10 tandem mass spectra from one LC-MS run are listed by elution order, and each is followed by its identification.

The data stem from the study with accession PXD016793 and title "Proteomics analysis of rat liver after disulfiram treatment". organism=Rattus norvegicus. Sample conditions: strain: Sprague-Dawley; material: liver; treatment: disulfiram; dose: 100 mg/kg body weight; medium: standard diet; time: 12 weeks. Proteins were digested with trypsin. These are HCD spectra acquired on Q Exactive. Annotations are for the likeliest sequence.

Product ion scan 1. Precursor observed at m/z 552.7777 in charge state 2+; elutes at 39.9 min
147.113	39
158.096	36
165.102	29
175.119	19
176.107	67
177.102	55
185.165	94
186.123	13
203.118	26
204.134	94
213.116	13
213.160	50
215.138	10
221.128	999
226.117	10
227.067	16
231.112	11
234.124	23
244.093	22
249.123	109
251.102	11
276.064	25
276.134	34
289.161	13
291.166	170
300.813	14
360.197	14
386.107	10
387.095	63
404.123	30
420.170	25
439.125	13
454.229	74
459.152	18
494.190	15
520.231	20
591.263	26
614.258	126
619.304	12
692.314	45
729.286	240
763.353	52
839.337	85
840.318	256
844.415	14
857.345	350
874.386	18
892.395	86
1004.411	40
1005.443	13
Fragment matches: 175.119 -> y_1, 185.165 -> a_2, 213.160 -> b_2, 289.161 -> y_3, 360.197 -> y_4, 520.231 -> y_5, 591.263 -> y_6, 692.314 -> y_7, 763.353 -> y_8, 874.386 -> y_9-H2O, 892.395 -> y_9
Peptide: VLEATAC[+57.0215]AGGR
Confidence: 0.90
Another precursor seems to contribute: TFQDC[+57.0215]YSGK, 2+, precursor 553.23. Ions: 147.113 -> y_1, 204.134 -> y_2, 249.123 -> b_2, 291.166 -> y_3, 454.229 -> y_4, 614.258 -> y_5, 729.286 -> y_6, 857.345 -> y_7, 1004.411 -> y_8

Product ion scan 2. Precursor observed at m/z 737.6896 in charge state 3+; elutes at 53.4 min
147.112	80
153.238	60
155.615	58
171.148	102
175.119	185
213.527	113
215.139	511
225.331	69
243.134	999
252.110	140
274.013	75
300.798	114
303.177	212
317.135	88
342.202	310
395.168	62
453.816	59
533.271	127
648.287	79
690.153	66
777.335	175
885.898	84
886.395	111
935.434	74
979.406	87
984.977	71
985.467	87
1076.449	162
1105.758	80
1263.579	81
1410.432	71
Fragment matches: 175.119 -> y_1, 215.139 -> a_2, 243.134 -> b_2, 252.110 -> internal HN, 303.177 -> y_2, 342.202 -> b_3, 395.168 -> internal AGEH, 533.271 -> y_4, 648.287 -> y_5, 777.335 -> y_6, 885.898 -> y_15++, 886.395 -> y_15++ isotope, 935.434 -> y_16++, 984.977 -> y_17++
Peptide: IEVVAGEHNIDEKEDTEQR
Confidence: 0.90

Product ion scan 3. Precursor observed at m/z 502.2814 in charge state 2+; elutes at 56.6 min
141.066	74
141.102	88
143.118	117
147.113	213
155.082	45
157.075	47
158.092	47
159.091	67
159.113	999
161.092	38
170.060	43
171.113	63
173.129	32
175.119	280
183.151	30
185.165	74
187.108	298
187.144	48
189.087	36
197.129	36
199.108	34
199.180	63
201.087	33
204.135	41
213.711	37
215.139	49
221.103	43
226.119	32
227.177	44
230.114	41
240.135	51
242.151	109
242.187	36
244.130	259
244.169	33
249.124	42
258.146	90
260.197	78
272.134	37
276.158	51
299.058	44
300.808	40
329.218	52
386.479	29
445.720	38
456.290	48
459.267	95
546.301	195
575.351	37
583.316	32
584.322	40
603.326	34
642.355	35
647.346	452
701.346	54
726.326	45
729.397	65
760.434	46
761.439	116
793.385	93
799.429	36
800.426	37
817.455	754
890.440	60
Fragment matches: 143.118 -> internal GL-CO, 158.092 -> y_1-NH3, 159.113 -> a_2, 161.092 -> internal TS-CO, 171.113 -> internal GL, 175.119 -> y_1, 187.108 -> b_2, 187.144 -> internal LT-CO, 189.087 -> internal TS, 197.129 -> internal LT-H2O, 215.139 -> internal LT, 226.119 -> b_3-H2O, 240.135 -> internal SGI-H2O, 244.130 -> b_3, 258.146 -> internal SGI, 272.134 -> y_2-NH3, 459.267 -> y_4, 546.301 -> y_5, 647.346 -> y_6, 760.434 -> y_7, 800.426 -> y_8-NH3, 817.455 -> y_8
Peptide: SVGLTSGINR
Confidence: 0.99

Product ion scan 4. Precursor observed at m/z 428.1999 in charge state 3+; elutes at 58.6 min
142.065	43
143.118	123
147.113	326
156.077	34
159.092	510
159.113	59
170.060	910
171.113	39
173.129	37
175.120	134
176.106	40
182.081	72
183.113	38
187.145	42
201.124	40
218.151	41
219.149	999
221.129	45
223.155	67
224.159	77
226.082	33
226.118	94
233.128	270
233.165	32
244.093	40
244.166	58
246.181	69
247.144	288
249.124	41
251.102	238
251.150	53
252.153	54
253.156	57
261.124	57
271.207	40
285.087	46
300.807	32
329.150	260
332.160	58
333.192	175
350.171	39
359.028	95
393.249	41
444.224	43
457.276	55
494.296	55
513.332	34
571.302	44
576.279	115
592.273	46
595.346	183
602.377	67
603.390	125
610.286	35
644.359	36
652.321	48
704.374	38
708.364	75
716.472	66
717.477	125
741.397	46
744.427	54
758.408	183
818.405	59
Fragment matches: 147.113 -> y_1, 159.092 -> imm. W, 333.192 -> y_2, 444.224 -> y_3-H2O, 576.279 -> y_4, 704.374 -> y_5
Peptide: WDYNKNEWK
Confidence: 0.99

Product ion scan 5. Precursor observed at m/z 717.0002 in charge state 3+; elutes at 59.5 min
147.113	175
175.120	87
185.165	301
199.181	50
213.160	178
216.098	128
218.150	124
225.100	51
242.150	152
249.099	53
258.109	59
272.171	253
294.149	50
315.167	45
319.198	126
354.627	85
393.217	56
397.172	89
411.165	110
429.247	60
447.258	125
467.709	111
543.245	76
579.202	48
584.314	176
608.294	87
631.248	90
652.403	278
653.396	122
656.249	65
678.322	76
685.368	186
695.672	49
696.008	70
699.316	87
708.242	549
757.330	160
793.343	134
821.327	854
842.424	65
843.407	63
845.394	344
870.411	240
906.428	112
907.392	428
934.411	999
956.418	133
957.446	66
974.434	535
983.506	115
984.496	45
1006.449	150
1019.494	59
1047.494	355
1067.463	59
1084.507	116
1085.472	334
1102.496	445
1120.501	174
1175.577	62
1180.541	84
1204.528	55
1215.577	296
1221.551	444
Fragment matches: 147.113 -> y_1, 218.150 -> y_2, 242.150 -> internal LQ, 258.109 -> internal QE, 319.198 -> y_3, 354.627 -> b_5++, 411.165 -> b_6++, 429.247 -> y_4-H2O, 447.258 -> y_4, 467.709 -> b_7++, 579.202 -> b_4, 584.314 -> y_5, 608.294 -> y_10++, 685.368 -> y_6, 695.672 -> precursor-CH4SO+++, 696.008 -> precursor-CH4SO+++ isotope, 708.242 -> b_5, 757.330 -> b_6-CH4SO, 821.327 -> b_6, 845.394 -> y_7, 870.411 -> b_7-CH4SO, 907.392 -> b_14-NH3++, 934.411 -> b_7, 956.418 -> y_8-H2O, 974.434 -> y_8, 1019.494 -> a_8, 1047.494 -> b_8, 1085.472 -> y_9-NH3, 1102.496 -> y_9, 1215.577 -> y_10
Peptide: M[+15.9949]RDC[+57.0215]ELLLQEC[+57.0215]THQTAK
Confidence: 0.99
Another precursor seems to contribute: VITNVNDNYEPR, 2+, precursor 717.36. Ions: 175.120 -> y_1, 213.160 -> b_2, 272.171 -> y_2, 678.322 -> y_5, 793.343 -> y_6, 1120.501 -> y_9, 1221.551 -> y_10

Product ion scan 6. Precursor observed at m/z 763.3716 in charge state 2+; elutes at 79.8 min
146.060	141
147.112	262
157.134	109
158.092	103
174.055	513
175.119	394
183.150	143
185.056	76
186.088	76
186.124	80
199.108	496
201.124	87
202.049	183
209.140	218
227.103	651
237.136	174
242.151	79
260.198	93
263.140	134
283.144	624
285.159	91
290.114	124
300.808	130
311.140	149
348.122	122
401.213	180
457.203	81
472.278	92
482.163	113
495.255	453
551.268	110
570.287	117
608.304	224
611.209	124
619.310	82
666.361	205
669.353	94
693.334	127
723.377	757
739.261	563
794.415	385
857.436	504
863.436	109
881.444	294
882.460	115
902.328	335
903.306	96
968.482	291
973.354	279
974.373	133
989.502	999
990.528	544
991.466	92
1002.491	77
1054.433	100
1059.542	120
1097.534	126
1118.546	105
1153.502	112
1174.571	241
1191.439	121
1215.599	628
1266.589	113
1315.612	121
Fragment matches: 158.092 -> y_1-NH3, 175.119 -> y_1, 283.144 -> a_2, 311.140 -> b_2, 401.213 -> y_3, 495.255 -> y_8++, 551.268 -> y_9-NH3++, 608.304 -> y_10++, 989.502 -> y_8, 1118.546 -> y_9, 1215.599 -> y_10
Peptide: YFPEPESFKPER
Confidence: 0.90

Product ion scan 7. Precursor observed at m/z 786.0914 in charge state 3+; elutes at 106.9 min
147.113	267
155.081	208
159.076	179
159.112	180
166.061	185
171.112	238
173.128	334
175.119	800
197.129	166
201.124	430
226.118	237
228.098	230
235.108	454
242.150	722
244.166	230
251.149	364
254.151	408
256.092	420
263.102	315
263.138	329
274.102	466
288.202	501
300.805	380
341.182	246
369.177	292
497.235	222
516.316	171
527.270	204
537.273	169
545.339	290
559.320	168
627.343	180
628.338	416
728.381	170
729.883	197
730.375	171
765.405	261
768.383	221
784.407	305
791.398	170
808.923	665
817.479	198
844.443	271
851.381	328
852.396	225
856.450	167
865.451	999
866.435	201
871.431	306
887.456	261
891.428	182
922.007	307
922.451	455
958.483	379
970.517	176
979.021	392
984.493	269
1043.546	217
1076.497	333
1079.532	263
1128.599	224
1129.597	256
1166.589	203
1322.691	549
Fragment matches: 159.076 -> b_2, 175.119 -> y_1, 244.166 -> a_3, 254.151 -> b_3-H2O, 288.202 -> y_2, 497.235 -> b_5-NH3, 545.339 -> y_4, 627.343 -> b_6, 729.883 -> y_12++, 765.405 -> y_13++, 808.923 -> y_14++, 856.450 -> y_15-H2O++, 865.451 -> y_15++, 922.007 -> y_16++, 970.517 -> b_18++, 979.021 -> y_17++
Peptide: ASLQNLLSASQAQLRDDKELR
Confidence: 0.99

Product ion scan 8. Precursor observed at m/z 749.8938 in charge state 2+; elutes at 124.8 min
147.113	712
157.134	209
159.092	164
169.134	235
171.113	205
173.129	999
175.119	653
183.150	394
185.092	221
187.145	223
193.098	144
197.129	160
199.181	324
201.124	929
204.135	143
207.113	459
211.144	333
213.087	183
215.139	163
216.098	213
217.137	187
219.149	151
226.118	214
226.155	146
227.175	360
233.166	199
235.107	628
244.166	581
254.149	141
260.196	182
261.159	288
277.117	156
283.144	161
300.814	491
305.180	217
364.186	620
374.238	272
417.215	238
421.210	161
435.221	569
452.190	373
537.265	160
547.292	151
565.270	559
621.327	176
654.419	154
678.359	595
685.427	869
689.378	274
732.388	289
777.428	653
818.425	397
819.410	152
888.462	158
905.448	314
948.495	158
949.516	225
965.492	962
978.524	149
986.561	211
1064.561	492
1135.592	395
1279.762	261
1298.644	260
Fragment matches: 147.113 -> y_1, 173.129 -> a_2, 201.124 -> b_2, 260.196 -> y_2, 364.186 -> b_3, 374.238 -> y_3, 417.215 -> b_4-H2O, 435.221 -> b_4, 689.378 -> y_6, 818.425 -> y_7, 965.492 -> y_8, 1064.561 -> y_9, 1135.592 -> y_10, 1298.644 -> y_11
Peptide: SIYAVFESEVNLK
Confidence: 0.99

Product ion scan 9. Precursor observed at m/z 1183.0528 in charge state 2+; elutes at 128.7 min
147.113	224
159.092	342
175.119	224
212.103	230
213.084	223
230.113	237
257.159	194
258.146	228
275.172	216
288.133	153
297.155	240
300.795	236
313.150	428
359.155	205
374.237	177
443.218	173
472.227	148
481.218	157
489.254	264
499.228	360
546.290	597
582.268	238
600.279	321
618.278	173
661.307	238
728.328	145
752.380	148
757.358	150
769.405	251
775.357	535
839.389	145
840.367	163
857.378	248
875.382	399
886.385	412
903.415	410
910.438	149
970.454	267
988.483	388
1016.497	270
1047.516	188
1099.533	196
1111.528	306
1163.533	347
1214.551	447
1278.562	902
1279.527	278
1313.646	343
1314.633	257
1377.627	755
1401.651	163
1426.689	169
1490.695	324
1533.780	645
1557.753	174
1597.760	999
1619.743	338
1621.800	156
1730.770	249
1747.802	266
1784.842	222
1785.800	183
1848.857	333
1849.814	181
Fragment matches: 147.113 -> y_1, 159.092 -> imm. W, 212.103 -> b_3-H2O, 230.113 -> b_3, 257.159 -> y_2-H2O, 258.146 -> y_2-NH3, 275.172 -> y_2, 288.133 -> internal TW, 313.150 -> b_4-H2O, 359.155 -> internal TQE, 374.237 -> y_3, 499.228 -> b_5-H2O, 546.290 -> y_5, 582.268 -> y_10++, 600.279 -> b_6-H2O, 618.278 -> b_6, 661.307 -> y_6, 728.328 -> b_7-H2O, 757.358 -> y_7-H2O, 775.357 -> y_7, 857.378 -> b_8-H2O, 875.382 -> b_8, 886.385 -> y_8-NH3, 903.415 -> y_8, 970.454 -> b_9-H2O, 988.483 -> b_9, 1016.497 -> y_9, 1099.533 -> y_10-CH4SO, 1163.533 -> y_10, 1278.562 -> y_11, 1377.627 -> y_12, 1490.695 -> y_13, 1619.743 -> y_14, 1730.770 -> y_15-NH3, 1747.802 -> y_15, 1848.857 -> y_16
Peptide: AGTTWTQEIVDM[+15.9949]IQNDGDVQK
Confidence: 0.99

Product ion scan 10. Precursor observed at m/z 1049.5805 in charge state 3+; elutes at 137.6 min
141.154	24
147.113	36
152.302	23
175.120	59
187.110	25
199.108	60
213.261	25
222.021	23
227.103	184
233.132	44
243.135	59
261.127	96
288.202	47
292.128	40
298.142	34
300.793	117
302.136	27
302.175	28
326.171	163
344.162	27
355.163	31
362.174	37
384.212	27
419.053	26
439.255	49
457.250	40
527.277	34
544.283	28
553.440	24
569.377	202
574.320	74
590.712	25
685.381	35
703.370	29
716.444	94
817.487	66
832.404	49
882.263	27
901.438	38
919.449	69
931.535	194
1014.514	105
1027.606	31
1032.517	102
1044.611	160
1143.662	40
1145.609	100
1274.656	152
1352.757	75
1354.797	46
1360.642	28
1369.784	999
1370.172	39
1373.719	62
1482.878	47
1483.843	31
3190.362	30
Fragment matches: 175.120 -> y_1, 199.108 -> internal PE-CO, 227.103 -> internal PE, 233.132 -> a_2, 243.135 -> internal IE, 261.127 -> b_2, 288.202 -> y_2, 292.128 -> internal SGF, 326.171 -> internal PEV, 344.162 -> b_3-H2O, 362.174 -> b_3, 439.255 -> internal IPEV, 457.250 -> b_4-H2O, 569.377 -> y_5, 574.320 -> b_5, 703.370 -> b_6, 716.444 -> y_6, 817.487 -> y_7, 832.404 -> b_7, 901.438 -> b_8-H2O, 919.449 -> b_8, 931.535 -> y_8, 1014.514 -> b_9-H2O, 1027.606 -> y_9-NH3, 1032.517 -> b_9, 1044.611 -> y_9, 1145.609 -> b_10, 1274.656 -> b_11, 1352.757 -> y_12-NH3, 1369.784 -> y_12, 1373.719 -> b_12, 1482.878 -> y_13
Peptide: M[+15.9949]LTLVEESLIEVSGFIPEVLNTFPALLR
Confidence: 0.90